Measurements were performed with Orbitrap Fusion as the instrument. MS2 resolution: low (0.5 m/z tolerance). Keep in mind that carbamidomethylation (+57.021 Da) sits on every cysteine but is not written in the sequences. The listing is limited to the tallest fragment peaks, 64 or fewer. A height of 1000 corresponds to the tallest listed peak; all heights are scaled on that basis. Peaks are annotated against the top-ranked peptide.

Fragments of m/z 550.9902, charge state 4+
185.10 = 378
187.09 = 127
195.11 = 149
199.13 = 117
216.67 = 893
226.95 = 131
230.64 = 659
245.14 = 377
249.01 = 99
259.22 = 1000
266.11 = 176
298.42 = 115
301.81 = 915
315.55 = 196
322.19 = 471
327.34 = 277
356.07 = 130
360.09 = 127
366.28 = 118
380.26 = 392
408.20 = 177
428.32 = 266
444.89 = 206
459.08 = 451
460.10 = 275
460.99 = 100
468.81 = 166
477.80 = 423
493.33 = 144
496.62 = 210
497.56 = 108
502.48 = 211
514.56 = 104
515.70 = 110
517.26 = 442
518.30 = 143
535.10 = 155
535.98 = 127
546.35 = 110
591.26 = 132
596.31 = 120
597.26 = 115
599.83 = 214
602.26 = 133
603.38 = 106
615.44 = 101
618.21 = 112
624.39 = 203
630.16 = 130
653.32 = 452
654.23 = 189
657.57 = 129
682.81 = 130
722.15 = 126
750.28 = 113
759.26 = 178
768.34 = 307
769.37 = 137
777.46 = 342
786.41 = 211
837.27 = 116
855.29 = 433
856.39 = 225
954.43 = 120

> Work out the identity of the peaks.
185.10 y1 +R[Label:13C(6)15N(4)], 322.19 y2 +H, 459.08 y3 +H, 596.31 y4 +H, 653.32 y5 +G, 327.34 y5++, 768.34 y6 +D, 855.29 y7 +S, 428.32 y7++, 954.43 y8 +V, 477.80 y8++, 599.83 y10++ +ED, 657.57 y11++ +D, 786.41 y13++ +EE, 266.11 b2 +HQ, 517.26 b5 +GHG, 259.22 b5++, 759.26 b7 +IE, 380.26 b7++, 444.89 b8++ +E, 502.48 b9++ +D, 624.39 b11++ +ED, 493.33 b9-H2O++, 602.26 a6, 518.30 b5 13C, 654.23 y5 13C, 769.37 y6 13C, 856.39 y7 13C

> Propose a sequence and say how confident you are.
HQGHGIEEDEDVSDGHHHR[Label:13C(6)15N(4)]
Confidence: 99%